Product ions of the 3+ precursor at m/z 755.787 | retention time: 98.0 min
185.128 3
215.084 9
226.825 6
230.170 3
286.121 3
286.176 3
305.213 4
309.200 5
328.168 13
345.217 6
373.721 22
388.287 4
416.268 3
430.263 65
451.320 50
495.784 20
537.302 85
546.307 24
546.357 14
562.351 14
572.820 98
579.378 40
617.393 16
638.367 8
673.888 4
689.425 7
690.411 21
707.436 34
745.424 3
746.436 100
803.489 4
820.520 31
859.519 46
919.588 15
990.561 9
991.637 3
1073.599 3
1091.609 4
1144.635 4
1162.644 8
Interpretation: (+304.21)-AGIAEIMTALAVLQQK(+304.21) 99%
Calculated mass: 2264.3423 Da
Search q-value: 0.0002
Measured neutral mass: 2264.339 Da
Order not fixed by the main ion series: A1-I3, L10-A11
What each peak is:
185.128 3 int(IA)
215.084 9 none
226.825 6 none
230.170 3 none
286.121 3 none
286.176 3 int(TAL)
305.213 4 cleaved tag
309.200 5 none
328.168 13 none
345.217 6 none
373.721 22 none
388.287 4 none
416.268 3 none
430.263 65 none
451.320 50 y1
495.784 20 none
537.302 85 none
546.307 24 none
546.357 14 b3
562.351 14 y2-NH3
572.820 98 none
579.378 40 y2
617.393 16 b4
638.367 8 none
673.888 4 none
689.425 7 y3-H2O
690.411 21 y3-NH3
707.436 34 y3
745.424 3 none
746.436 100 b5
803.489 4 y4-NH3
820.520 31 y4
859.519 46 b6
919.588 15 y5
990.561 9 b7
991.637 3 none
1073.599 3 b8-H2O
1091.609 4 b8
1144.635 4 b9-H2O
1162.644 8 b9

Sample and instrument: Digestion of the proteins employed trypsin. The mass spectrometer was Orbitrap Fusion Lumos.